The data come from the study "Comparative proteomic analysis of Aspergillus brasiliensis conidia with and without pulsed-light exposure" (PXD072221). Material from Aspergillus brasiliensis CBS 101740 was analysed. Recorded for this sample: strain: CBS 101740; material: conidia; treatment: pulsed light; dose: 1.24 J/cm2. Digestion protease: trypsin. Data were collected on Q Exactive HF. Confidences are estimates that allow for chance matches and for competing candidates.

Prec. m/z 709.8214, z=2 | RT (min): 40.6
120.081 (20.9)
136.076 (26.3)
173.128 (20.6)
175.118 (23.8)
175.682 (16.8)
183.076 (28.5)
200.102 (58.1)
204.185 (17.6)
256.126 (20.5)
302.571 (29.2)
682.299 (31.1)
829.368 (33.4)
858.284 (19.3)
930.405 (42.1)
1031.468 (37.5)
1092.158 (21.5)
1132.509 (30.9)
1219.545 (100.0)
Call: AQSTTTFEFC[Carbamidomethyl]AR
Posterior probability: 99%
Theoretical neutral mass: 1417.6296 Da | Mass error: -1.0 ppm | Explained intensity: 70% | Species: Aspergillus brasiliensis | Residues the ladder does not order: A1-Q2, E8-A11
Matched peaks: 120.08 = imm(F), 175.12 = y1, 183.08 = b2-NH3, 200.10 = b2, 682.30 = y5, 829.37 = y6, 930.41 = y7, 1031.47 = y8, 1132.51 = y9, 1219.55 = y10